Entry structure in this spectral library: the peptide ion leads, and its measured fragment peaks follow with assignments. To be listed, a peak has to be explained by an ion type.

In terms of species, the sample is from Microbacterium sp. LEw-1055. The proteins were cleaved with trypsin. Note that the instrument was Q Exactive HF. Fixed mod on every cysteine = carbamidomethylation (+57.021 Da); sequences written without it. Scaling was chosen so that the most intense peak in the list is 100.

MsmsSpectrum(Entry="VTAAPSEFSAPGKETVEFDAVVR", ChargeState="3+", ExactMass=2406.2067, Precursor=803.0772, mz=np.array([167.081,173.092,173.129,175.118,183.113,185.092,186.123,201.123,217.082,244.129,254.150,272.161,274.188,283.176,296.124,314.134,315.202,343.197,346.141,364.148,412.218,433.208,444.294,461.202,548.235,559.320,619.272,706.383,835.432,934.493,1035.546,1164.599,1349.711,1446.755,1517.793,1604.823]), I=np.array([8,19,40,15,100,16,4,28,5,13,94,18,2,14,25,29,10,9,4,3,3,8,38,12,3,4,4,11,17,10,18,14,8,62,4,4]), ion=["int(PS-H2O)","int(TA)","a2","y1","b2-H2O","int(PS)","int(GK)","b2","int(SE)","int(TAA)","b3-H2O","b3","y2","int(PGK)","int(PSE-H2O)","int(PSE)","a4","b4","int(SEF-H2O)","int(SEF)","int(PGKE)","int(FDAV)","y4","int(PSEF)","int(PSEFS)","y5","int(PSEFSA)","y6","y7","y8","y9","y10","y12","y13","y14","y15"])
P(correct): 0.99

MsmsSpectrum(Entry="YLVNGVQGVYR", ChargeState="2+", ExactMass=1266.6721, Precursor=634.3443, mz=np.array([136.076,175.119,249.160,271.140,277.155,285.157,321.157,338.182,494.270,622.330,778.422,875.435,892.460,974.499,991.537]), I=np.array([100,11,77,10,42,2,3,2,8,12,15,3,33,2,22]), ion=["Y immonium","y1","a2","int(VNG)","b2","int(GVQ)","y2-NH3","y2","y4","y5","y7","y8-NH3","y8","y9-NH3","y9"])
P(correct): 0.99